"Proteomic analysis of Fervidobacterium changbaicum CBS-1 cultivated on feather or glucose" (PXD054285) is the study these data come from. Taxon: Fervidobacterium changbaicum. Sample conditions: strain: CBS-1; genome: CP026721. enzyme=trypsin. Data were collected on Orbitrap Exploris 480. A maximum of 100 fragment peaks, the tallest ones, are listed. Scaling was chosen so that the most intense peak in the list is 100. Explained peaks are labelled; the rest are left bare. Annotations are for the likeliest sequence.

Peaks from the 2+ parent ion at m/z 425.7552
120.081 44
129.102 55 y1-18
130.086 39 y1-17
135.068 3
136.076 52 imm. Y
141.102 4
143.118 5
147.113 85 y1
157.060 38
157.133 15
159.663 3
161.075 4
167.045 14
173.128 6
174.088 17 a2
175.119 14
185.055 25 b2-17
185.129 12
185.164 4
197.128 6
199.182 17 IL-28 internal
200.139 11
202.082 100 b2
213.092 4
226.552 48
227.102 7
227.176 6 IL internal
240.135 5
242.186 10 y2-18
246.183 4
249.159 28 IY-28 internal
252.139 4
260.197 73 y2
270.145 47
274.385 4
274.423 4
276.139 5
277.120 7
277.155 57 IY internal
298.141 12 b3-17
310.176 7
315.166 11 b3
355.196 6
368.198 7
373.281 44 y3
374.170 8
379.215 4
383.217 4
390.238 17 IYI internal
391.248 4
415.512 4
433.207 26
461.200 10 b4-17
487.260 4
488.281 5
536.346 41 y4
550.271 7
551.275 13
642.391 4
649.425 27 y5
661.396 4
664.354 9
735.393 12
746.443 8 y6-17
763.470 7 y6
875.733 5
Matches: {"SNIYILK": "70%", "SNIYIIK": "25%"}
Observed mass: 849.496 Da